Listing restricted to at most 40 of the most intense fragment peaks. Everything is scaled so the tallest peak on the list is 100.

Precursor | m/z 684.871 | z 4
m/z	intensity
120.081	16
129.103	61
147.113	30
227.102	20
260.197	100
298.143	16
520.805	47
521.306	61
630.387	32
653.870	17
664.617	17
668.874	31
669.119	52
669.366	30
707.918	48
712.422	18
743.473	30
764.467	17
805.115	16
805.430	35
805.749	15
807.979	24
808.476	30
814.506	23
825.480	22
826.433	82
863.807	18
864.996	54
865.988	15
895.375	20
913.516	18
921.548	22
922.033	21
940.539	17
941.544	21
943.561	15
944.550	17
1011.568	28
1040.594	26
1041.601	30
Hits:
  M[+15.9949]DDFEKIINSLSDKEVILRVDLK	almost certain
Modifications: oxidation on M1 | Elemental formula: C120H202N30O40S | Monoisotopic mass: 2735.4415 Da | Share of listed intensity explained: 50% | Backbone bonds with an ion: 11 of 22 | From protein: Uncharacterized protein (MMP0373, Q6M098) | Position in protein: 1-23 | Observed mass: 2735.455 Da | Order not fixed by the main ion series: D3-I7, S12-I17, R19-D21
Fragment assignments: 120.081 immonium F | 129.103 y1-H2O | 147.113 y1 | 260.197 y2 | 630.387 y5 | 707.918 y12^2 | 743.473 y6 | 764.467 y13^2 | 807.979 y14^2 | 808.476 y14^2 iso1 | 825.480 y21^3 | 826.433 b21^3 | 863.807 y22^3 | 864.996 y15^2 | 895.375 b7 | 921.548 y16^2
Probable second peptide in the scan: LKIEEVVEAPEAIALEVAK (3+, m/z 684.40): 712.422 b6 | 814.506 y8 | 940.539 b8 | 1011.568 b9 | 1040.594 y10

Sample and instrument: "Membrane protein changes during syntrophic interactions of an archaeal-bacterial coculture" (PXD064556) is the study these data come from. Species in the dataset: Nitratidesulfovibrio vulgaris str. Hildenborough and Methanococcus maripaludis S2. Sample details: treatment: monoculture; material: whole cells; medium: CCMA medium, anaerobic, 37 °C; time: stationary phase. Digest: trypsin. Mass spectrometer Orbitrap Exploris 480, fragmentation HCD.